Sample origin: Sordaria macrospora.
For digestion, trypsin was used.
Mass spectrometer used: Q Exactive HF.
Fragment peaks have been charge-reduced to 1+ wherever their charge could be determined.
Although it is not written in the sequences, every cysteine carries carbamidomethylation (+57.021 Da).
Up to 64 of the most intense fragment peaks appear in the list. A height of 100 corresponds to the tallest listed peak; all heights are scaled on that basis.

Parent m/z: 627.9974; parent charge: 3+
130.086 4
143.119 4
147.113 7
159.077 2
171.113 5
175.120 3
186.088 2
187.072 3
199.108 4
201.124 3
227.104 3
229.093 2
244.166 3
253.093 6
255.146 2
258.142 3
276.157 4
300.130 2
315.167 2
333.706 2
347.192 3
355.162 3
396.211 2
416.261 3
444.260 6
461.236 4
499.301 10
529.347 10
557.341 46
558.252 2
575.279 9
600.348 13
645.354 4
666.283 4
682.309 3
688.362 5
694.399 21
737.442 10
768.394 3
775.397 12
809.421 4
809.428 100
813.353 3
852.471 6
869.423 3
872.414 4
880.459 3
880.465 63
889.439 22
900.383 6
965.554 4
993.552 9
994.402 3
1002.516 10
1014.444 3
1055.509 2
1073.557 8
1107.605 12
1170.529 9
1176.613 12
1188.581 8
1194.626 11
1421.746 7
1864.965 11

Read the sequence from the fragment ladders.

Precursor neutral mass is 1880.970 Da (m/z 627.9974, charge state 3+).

With water plus a proton (19.018) as the starting point, the y ladder from the C-terminus reads:
y1 147.113: +128.095 = K
y2 276.157: +129.044 = E
y3 347.192: +71.035 = A
y4 461.236: +114.044 = N
y5 575.279: +114.043 = N
y6 688.362: +113.083 = L/I
y7 775.397: +87.035 = S
y8 889.439: +114.042 = N
y9 1002.516: +113.077 = L/I
y10 1073.557: +71.041 = A
y11 1188.581: +115.024 = D
Delta (MH+ - last y): 693.40 = a gap of unknown composition

b ions: N-terminus first, starting mass one proton (1.007):
b(n) 444.260: +443.253 = a gap of unknown composition
b(n) 557.341: +113.081 = L/I
b(n) 694.399: +137.058 = H
b(n) 809.428: +115.029 = D
b(n) 880.465: +71.037 = A
b(n) 993.552: +113.087 = L/I
b(n) 1107.605: +114.053 = N
b(n) 1194.626: +87.021 = S
b(n) 1421.746: +227.120 = tentatively A + R, or L/I + N, or Q + V, order unknown

What the steps support is (443.253 Da)LHDALNSLNNAEK; they leave the rest open. Read L as L or I.

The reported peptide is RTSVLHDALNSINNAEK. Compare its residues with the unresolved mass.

443.253 = RTSV (calculated 443.249)
The peptide's calculated mass is 1880.970 Da.

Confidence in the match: firm
Peak annotations:
  147.11 y1
  276.16 y2
  347.19 y3
  461.24 y4
  575.28 y5
  688.36 y6
  775.40 y7
  889.44 y8
  1002.52 y9
  1073.56 y10
  1188.58 y11
  444.26 b4
  557.34 b5
  694.40 b6
  809.43 b7
  880.47 b8
  993.55 b9
  1107.61 b10
  1194.63 b11
  1421.75 b13
  768.39 b14(2+)
  130.09 y1-NH3
  258.14 y2-H2O
  558.25 y5-NH3
  872.41 y8-NH3
  396.21 b7-H2O(2+)
  1176.61 b11-H2O
  645.35 b12-H2O(2+)
  416.26 a4
  529.35 a5
  852.47 a8
  965.55 a9
  159.08 int DA-CO
  186.09 int NA
  187.07 int DA
  201.12 int SI
  229.09 int NN
  253.09 int HD
  300.13 int NNA
  315.17 int LNS